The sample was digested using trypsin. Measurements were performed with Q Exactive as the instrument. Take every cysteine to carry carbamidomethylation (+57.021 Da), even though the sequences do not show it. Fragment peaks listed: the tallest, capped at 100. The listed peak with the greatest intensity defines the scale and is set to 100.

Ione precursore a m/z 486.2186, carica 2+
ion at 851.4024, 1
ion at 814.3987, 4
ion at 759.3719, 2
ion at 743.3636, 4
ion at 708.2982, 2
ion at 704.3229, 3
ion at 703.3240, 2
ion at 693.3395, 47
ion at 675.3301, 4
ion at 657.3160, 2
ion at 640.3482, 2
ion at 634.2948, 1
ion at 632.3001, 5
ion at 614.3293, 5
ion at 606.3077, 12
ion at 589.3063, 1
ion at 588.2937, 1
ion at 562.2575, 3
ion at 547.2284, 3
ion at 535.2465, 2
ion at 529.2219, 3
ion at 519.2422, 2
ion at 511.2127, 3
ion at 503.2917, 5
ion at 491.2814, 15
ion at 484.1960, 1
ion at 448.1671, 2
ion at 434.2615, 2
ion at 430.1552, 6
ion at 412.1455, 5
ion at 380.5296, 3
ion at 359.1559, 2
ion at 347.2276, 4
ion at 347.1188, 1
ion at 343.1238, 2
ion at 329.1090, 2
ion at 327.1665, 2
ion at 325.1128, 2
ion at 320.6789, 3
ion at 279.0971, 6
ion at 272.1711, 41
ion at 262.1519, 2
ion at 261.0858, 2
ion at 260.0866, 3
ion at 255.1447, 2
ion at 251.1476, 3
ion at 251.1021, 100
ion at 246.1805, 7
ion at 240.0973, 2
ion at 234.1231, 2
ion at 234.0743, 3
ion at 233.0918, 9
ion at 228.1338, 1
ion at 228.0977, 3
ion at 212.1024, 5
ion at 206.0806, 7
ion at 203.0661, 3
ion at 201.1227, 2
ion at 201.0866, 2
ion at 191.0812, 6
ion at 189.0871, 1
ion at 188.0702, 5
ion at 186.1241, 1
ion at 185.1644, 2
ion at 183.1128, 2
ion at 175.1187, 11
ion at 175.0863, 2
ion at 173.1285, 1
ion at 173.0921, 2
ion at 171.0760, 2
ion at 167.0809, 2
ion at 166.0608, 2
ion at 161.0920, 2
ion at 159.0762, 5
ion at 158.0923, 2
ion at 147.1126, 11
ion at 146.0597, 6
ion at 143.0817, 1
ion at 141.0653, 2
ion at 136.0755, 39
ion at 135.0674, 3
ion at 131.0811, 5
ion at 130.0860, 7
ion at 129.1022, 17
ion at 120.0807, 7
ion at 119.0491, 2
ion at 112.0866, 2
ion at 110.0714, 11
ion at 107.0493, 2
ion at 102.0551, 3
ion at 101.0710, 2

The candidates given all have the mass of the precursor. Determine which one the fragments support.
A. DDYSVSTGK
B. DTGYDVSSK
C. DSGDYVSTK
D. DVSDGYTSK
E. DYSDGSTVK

(E)
Compare the matched b and y ions: 2 for A, 1 for B, 4 for C, 1 for D and 8 for E.

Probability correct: 99%
Matched peaks:
251.1021  a2
693.3395  y7
136.0755  imm(Y)
129.1022  y1-H2O
491.2814  y5
606.3077  y6
147.1126  y1
246.1805  y2
130.0860  y1-NH3
279.0971  b2
347.2276  y3
675.3301  y7-H2O
260.0866  int(SDG)
203.0661  int(SD)
434.2615  y4
261.0858  b2-H2O
201.1227  int(TV)
171.0760  int(ST-H2O)
161.0920  int(ST-CO)
183.1128  int(TV-H2O)
347.1188  int(SDGS)
189.0871  int(ST)
588.2937  y6-H2O
173.1285  int(TV-CO)